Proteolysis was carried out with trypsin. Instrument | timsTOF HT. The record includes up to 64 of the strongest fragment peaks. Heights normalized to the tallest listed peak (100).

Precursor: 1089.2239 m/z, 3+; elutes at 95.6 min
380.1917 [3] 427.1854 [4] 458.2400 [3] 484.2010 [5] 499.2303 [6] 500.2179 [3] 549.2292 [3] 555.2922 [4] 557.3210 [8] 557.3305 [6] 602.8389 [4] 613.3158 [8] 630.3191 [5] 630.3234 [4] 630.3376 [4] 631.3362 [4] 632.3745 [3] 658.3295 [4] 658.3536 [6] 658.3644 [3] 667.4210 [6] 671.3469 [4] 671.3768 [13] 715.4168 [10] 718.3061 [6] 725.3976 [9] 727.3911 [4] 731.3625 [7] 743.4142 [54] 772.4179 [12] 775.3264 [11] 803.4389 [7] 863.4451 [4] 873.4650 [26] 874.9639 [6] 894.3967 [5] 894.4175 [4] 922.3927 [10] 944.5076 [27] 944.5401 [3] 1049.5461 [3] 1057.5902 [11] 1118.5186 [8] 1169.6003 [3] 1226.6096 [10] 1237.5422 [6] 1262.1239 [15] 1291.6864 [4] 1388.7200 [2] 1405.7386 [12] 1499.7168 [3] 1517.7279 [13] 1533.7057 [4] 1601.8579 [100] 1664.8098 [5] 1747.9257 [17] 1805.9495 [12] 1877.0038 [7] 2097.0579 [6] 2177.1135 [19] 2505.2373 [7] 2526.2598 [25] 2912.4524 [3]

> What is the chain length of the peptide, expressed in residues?
Length: 32 residues.

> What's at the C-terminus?
K = lysine.

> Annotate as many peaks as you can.
427.1854 (int(PEAE)) | 484.2010 (int(PEAEG)) | 555.2922 (b5-H2O) | 557.3305 (y5) | 602.8389 (y11 2+) | 630.3234 (b6) | 671.3768 (y6) | 715.4168 (a7) | 725.3976 (b7-H2O) | 743.4142 (b7) | 772.4179 (y7) | 873.4650 (y8) | 874.9639 (y17 2+) | 944.5076 (y9) | 1057.5902 (y10) | 1169.6003 (b11) | 1226.6096 (b12) | 1262.1239 (y25 2+) | 1291.6864 (y12) | 1388.7200 (y14-NH3) | 1405.7386 (y14) | 1499.7168 (b15-H2O) | 1517.7279 (b15) | 1601.8579 (y16) | 1664.8098 (b16) | 1805.9495 (y18) | 1877.0038 (y19) | 2097.0579 (y21) | 2505.2373 (y25-H2O)

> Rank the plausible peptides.
1. LLQMSGIPEAEGYAGFPVGGSFLATTNPDVVK, secure

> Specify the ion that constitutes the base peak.
mz=1601.8579; ion=y16; description=the last 16 residues (PVGGSFLATTNPDVVK), charge 1+

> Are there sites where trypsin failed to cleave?
None were missed.